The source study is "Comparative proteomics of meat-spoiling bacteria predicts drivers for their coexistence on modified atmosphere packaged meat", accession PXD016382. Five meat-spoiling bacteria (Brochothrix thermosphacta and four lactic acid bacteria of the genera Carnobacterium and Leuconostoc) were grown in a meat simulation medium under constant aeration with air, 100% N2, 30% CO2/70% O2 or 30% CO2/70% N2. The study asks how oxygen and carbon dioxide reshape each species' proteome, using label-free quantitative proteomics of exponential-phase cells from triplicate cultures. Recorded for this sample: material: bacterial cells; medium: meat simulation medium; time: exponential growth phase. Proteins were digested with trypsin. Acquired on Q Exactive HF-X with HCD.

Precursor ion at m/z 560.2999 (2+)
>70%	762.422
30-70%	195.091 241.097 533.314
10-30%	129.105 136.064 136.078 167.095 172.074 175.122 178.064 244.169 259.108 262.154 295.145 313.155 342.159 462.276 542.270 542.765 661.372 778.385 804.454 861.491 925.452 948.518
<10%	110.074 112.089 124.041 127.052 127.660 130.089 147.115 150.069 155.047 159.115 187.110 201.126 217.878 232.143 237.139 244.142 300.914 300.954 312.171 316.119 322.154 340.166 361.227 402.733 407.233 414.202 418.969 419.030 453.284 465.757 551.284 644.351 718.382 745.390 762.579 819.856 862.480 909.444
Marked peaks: imm. R-NH3 at 112.089, b2-NH3 at 155.047, int SV-CO at 159.115, b2 at 172.074, y1 at 175.122, int SV at 187.110, int VT at 201.126, b3-H2O at 241.097, y2-H2O at 244.142, b3 at 259.108, y2 at 262.154, b4-H2O at 340.166, y3 at 361.227, y4 at 462.276, y9-H2O++ at 465.757, y5 at 533.314, y6-NH3 at 644.351, y6 at 661.372, y7-NH3 at 745.390, y7 at 762.422, y8 at 861.491, y9 at 948.518
Candidate peptides:
1. GNSVTQATVSR (firm)
Calculated monoisotopic mass: 1118.5680 Da
Precursor error: +15.4 ppm
Matched intensity: 47%
Backbone bonds with an ion: 9 of 10
Taxon: Brochothrix thermosphacta
Neutral mass: 1118.585 Da
Residues whose order the peaks leave open: G1-N2